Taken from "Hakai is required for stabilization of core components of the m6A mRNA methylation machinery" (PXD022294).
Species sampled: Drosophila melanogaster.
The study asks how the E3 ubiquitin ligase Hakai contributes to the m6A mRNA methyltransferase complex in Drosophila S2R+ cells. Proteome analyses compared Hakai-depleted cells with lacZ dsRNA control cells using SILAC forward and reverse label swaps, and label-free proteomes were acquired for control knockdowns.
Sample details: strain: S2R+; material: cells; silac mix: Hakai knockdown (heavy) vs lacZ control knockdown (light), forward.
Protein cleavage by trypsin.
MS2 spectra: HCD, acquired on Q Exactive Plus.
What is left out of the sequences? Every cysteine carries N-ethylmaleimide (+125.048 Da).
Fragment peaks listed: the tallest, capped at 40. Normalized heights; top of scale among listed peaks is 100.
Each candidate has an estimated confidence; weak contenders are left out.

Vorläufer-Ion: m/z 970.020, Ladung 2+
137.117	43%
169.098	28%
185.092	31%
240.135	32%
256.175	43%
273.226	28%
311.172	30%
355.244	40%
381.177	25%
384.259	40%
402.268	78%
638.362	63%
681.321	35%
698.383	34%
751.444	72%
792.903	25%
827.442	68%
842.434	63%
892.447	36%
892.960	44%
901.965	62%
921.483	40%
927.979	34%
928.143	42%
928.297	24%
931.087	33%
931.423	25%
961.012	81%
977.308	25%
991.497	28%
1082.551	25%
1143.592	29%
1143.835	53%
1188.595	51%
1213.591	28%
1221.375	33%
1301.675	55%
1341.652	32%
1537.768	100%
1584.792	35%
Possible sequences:
* K(+8)K(+8)EPVGAMSEDLPADVTK(+8)	99%
Calculated monoisotopic mass: 1938.0194 Da | Matched intensity: 61% | Source protein: serine--tRNA ligase (SerRS, Q9VQL1) | Species: Drosophila melanogaster | Order not shown by the fragments: P4-V5, G6-A7, S9-D11, P13-D15
Fragment annotation: y1-H2O (137.117); internal-PA (169.098); y2 (256.175); b2 (273.226); y3 (355.244); b3-H2O (384.259); b3 (402.268); y6 (638.362); y7 (751.444); b15 2+ (792.903); b16 2+ (842.434); b17 2+ (892.960); y17 2+ (901.965); precursor-H2O 2+ (961.012); y10 (1082.551); b11 (1188.595); y11 (1213.591); b12 (1301.675); y13 (1341.652); y15 (1537.768); b15 (1584.792)